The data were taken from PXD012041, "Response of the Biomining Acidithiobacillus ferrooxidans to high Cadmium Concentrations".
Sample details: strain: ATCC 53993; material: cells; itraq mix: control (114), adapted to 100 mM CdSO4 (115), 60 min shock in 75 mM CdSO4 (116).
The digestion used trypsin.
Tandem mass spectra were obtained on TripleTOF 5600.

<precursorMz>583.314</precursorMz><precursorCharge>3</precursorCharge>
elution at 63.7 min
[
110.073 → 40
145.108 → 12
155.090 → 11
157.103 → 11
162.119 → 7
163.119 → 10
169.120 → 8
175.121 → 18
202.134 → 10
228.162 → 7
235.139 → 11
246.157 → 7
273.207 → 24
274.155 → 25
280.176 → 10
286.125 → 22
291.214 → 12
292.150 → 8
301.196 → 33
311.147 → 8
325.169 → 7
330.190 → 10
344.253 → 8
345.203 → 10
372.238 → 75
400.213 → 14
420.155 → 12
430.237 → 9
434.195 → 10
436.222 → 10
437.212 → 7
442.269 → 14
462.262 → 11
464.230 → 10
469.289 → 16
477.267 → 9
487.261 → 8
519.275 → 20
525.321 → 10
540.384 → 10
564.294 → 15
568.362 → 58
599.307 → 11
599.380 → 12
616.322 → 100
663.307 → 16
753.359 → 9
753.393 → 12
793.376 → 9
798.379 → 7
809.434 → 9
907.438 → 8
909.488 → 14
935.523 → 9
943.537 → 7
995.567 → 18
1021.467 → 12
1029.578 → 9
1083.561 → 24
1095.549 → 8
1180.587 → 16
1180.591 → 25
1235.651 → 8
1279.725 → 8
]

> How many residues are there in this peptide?
Peptide length = 17 residues.

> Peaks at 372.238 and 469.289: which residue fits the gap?
The gap is 97.051, which matches proline (P), residue mass 97.053.

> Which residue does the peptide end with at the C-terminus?
Arginine (R)

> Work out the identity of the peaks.
y1 = 175.121; y5 = 519.275; y6 = 616.322; y7 = 753.393; y9 = 909.488; y11 = 1083.561; y12 = 1180.591; b1 = 202.134; b2 = 301.196; b3 = 372.238; b4 = 469.289; b5 = 568.362; b10 = 995.567; y6-NH3 = 599.307; a2 = 273.207; int(PGM) = 286.125; H immonium = 110.073

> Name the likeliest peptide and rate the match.
(+144.10)-GVAPVPSSGVHPGMVGR [0.99]

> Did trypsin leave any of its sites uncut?
There are none.

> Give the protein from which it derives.
2,3-diketo-5-methylthiopentyl-1-phosphate enolase (DN052_06060, A0A2W1K6X0), residues 310 to 326.

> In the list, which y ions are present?
y1, y5, y6, y7, y9, y11 and y12.

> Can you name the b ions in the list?
b1, b2, b3, b4, b5 and b10.